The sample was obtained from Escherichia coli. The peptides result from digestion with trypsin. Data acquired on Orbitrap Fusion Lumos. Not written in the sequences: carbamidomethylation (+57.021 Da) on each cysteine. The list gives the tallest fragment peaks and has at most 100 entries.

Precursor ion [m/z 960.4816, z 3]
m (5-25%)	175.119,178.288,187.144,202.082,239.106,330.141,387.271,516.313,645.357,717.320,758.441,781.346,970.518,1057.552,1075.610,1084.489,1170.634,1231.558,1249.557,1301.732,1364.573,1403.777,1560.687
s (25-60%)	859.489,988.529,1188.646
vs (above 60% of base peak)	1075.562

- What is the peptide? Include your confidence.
  SNQFGDTRIDDDLTLLSETLEEVLR (99%)

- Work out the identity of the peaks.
  175.119 → y1
387.271 → y3
516.313 → y4
645.357 → y5
758.441 → y6
859.489 → y7
988.529 → y8
1075.562 → y9
1188.646 → y10
1301.732 → y11
202.082 → b2
330.141 → b3
1364.573 → b12
970.518 → y8-H2O
1057.552 → y9-H2O
1170.634 → y10-H2O
1560.687 → b14-H2O
781.346 → b14-NH3^2+